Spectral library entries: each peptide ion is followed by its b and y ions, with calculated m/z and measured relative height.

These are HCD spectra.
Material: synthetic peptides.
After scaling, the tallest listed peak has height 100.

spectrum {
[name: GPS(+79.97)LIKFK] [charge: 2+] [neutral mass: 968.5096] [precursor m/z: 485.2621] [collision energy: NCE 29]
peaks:
147.113 (41.0)(y_1) 155.081 (37.0)(b_2)
294.181 (62.0)(y_2) 322.080 (24.0)(b_3)
422.276 (67.0)(y_3) 435.164 (10.0)(b_4)
456.751 (11.0)(y_7^2+) 535.360 (65.0)(y_4)
548.248 (8.0)(b_5) 648.444 (100.0)(y_5)
815.443 (19.0)(y_6) 823.411 (5.0)(b_7)
}

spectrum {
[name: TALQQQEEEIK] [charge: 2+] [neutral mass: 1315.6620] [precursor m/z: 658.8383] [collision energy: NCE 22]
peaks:
147.113 (17.0)(y_1) 173.092 (25.0)(b_2)
260.197 (11.0)(y_2) 286.176 (20.0)(b_3)
389.239 (8.0)(y_3) 414.235 (17.0)(b_4)
516.254 (22.0)(y_8^2+) 518.282 (9.0)(y_4)
542.293 (9.0)(b_5) 572.796 (100.0)(y_9^2+)
608.314 (8.0)(y_10^2+) 647.325 (14.0)(y_5)
670.352 (5.0)(b_6) 775.383 (21.0)(y_6)
799.394 (4.0)(b_7) 903.442 (42.0)(y_7)
928.437 (5.0)(b_8) 1031.500 (34.0)(y_8)
1057.480 (7.0)(b_9) 1144.584 (15.0)(y_9)
1170.564 (9.0)(b_10)
}

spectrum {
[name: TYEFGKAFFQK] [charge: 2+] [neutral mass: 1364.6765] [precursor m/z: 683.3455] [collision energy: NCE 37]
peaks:
147.113 (33.0)(y_1) 265.118 (100.0)(b_2)
275.171 (13.0)(y_2) 394.161 (33.0)(b_3)
422.240 (25.0)(y_3) 551.290 (40.0)(y_9^2+)
569.308 (41.0)(y_4) 640.345 (34.0)(y_5)
768.440 (9.0)(y_6) 797.383 (8.0)(b_7)
825.462 (35.0)(y_7) 972.530 (27.0)(y_8)
1101.573 (21.0)(y_9)
}

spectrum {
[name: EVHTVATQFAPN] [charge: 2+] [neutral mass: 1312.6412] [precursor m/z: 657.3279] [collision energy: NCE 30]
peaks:
133.061 (5.0)(y_1) 230.114 (100.0)(y_2)
301.151 (6.0)(y_3) 366.177 (2.0)(b_3)
467.225 (5.0)(b_4) 566.293 (6.0)(b_5)
637.330 (7.0)(b_6) 738.378 (4.0)(b_7)
866.437 (11.0)(b_8) 1013.505 (11.0)(b_9)
1084.542 (18.0)(b_10) 1085.537 (8.0)(y_10)
}

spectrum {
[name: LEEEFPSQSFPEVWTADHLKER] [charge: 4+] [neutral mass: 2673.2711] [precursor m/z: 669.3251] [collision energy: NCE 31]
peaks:
175.119 (3.0)(y_1) 243.134 (18.0)(b_2)
372.177 (5.0)(b_3) 432.257 (5.0)(y_3)
485.259 (6.0)(y_8^2+) 494.256 (22.0)(y_12^3+)
501.219 (9.0)(b_4) 545.341 (3.0)(y_4)
578.299 (17.0)(y_9^2+) 627.833 (24.0)(y_10^2+)
648.288 (14.0)(b_5) 676.338 (6.0)(y_17^3+)
682.399 (13.0)(y_5) 692.354 (11.0)(y_11^2+)
725.360 (2.0)(y_18^3+) 740.881 (100.0)(y_12^2+)
797.426 (7.0)(y_6) 814.415 (12.0)(y_13^2+)
857.931 (14.0)(y_14^2+) 868.464 (11.0)(y_7)
921.960 (3.0)(y_15^2+) 965.476 (6.0)(y_16^2+)
969.511 (18.0)(y_8) 1014.003 (2.0)(y_17^2+)
1047.463 (6.0)(b_9) 1155.591 (17.0)(y_9)
1254.659 (6.0)(y_10) 1480.754 (2.0)(y_12)
}

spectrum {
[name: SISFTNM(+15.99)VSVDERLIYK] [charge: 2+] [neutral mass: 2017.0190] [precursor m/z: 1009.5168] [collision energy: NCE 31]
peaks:
147.113 (30.0)(y_1) 201.123 (42.0)(b_2)
288.155 (36.0)(b_3) 310.176 (70.0)(y_2)
423.260 (12.0)(y_3) 536.271 (4.0)(b_5)
536.344 (6.0)(y_4) 650.314 (6.0)(b_6)
684.863 (6.0)(y_11^2+) 692.445 (16.0)(y_5)
741.885 (14.0)(y_12^2+) 792.409 (10.0)(y_13^2+)
797.350 (12.0)(b_7) 798.390 (6.0)(b_14^2+)
821.488 (76.0)(y_6) 865.943 (12.0)(y_14^2+)
896.418 (4.0)(b_8) 909.459 (22.0)(y_15^2+)
936.515 (38.0)(y_7) 983.450 (2.0)(b_9)
1035.583 (26.0)(y_8) 1122.615 (100.0)(y_9)
1221.684 (46.0)(y_10) 1368.719 (12.0)(y_11)
1482.762 (20.0)(y_12) 1583.810 (12.0)(y_13)
1595.773 (4.0)(b_14) 1708.857 (10.0)(b_15)
}

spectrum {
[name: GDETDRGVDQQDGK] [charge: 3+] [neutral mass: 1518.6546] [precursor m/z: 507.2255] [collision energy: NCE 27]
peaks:
173.056 (29.0)(b_2) 204.134 (16.0)(y_2)
302.098 (6.0)(b_3) 319.161 (3.0)(y_3)
345.656 (3.0)(y_6^2+) 447.220 (7.0)(y_4)
501.752 (3.0)(y_9^2+) 559.265 (28.0)(y_10^2+)
575.278 (8.0)(y_5) 609.789 (81.0)(y_11^2+)
674.310 (100.0)(y_12^2+) 690.305 (26.0)(y_6)
731.295 (2.0)(b_7) 830.364 (2.0)(b_8)
}